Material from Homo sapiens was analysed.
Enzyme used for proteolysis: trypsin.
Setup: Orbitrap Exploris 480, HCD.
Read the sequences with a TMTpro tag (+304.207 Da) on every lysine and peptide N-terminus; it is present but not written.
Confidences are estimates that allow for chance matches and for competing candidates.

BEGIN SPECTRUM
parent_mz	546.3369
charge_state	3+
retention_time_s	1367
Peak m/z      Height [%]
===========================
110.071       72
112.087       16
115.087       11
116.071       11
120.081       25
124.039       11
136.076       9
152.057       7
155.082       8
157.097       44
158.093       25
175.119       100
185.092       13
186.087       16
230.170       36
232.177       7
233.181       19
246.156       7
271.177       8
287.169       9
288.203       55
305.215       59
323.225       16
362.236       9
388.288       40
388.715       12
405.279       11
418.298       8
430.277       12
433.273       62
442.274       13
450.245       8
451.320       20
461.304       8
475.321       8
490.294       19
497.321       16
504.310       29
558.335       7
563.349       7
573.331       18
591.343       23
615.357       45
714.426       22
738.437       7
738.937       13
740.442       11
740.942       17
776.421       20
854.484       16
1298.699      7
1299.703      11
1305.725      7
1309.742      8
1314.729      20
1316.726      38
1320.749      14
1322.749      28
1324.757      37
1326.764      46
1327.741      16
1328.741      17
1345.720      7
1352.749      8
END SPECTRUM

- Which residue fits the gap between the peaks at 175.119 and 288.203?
  Observed difference: 113.084. Matching residue: leucine or isoleucine (L/I). Residue mass: 113.084.

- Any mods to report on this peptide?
  The answer is no.

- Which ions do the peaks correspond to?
  112.087: immonium R-NH3
158.093: y1-NH3
175.119: y1
271.177: y2-NH3
288.203: y2
305.215: whole tag
405.279: a1
433.273: b1
490.294: b2
497.321: b4 2+

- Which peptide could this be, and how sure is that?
  - QGAKINEIR - 0.99

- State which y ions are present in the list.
  y1 and y2.

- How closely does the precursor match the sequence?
  Error in ppm: -1.7 (calculated m/z 546.3379).